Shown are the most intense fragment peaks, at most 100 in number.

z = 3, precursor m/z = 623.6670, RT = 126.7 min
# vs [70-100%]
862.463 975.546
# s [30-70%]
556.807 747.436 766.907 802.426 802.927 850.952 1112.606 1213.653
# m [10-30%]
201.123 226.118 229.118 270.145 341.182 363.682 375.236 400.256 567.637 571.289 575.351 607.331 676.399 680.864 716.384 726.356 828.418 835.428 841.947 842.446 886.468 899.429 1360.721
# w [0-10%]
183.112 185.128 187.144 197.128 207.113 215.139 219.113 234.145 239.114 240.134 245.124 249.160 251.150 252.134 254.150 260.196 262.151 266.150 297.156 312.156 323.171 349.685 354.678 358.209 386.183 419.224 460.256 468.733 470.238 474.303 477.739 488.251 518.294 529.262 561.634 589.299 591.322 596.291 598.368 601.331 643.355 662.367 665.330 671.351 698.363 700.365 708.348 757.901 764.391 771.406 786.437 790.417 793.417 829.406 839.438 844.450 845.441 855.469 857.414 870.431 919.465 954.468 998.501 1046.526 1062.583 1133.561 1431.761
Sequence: PAPATAFTHLDATTVLSR (0.99)
PTMs: none | Molecular formula: C83H133N23O26 | Bond coverage: 16 of 17 | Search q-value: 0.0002 | Protein match: ATP synthase subunit beta 2 (atpD2, Q8KAC9) | Protein's organism: Chlorobaculum tepidum | Observed mass: 1867.979 Da | Cleavage: one end was not made by the enzyme
Peaks accounted for: 862.463 (y8), 975.546 (y9), 850.952 (y16 2+), 766.907 (y14 2+), 1112.606 (y10), 747.436 (y7), 1213.653 (y11), 802.927 (y15 2+ iso1), 802.426 (y15 2+), 556.807 (y10 2+), 567.637 (y16 3+), 270.145 (PAT internal), 575.351 (y5), 676.399 (y6), 1360.721 (y12), 341.182 (APAT internal), 842.446 (y16-NH3 2+), 716.384 (y13 2+), 201.123 (TV internal), 229.118 (LD internal), 607.331 (y11 2+), 841.947 (y16-H2O 2+), 375.236 (y3), 886.468 (y17 2+), 680.864 (y12 2+), 488.251 (PATAF internal), 252.134 (PAT-H2O internal), 474.303 (y4), 1431.761 (y13), 793.417 (y15-H2O 2+), 757.901 (y14-H2O 2+), 262.151 (y2), 240.134 (APA internal), 589.299 (PATAFT internal), 183.112 (TV-H2O internal), 251.150 (HL internal), 239.114 (TH internal), 245.124 (y2-NH3), 386.183 (FTH internal), 845.441 (y8-NH3), 358.209 (y3-NH3), 844.450 (y8-H2O), 266.150 (b3), 219.113 (AF internal)

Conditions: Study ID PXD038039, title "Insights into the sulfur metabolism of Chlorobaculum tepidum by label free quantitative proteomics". The origin of the sample is Chlorobaculum tepidum TLS. Sample conditions: material: whole cell lysate; time: 20 hours post incubation. Enzymatic digestion was performed using trypsin. MS/MS fragmentation: HCD.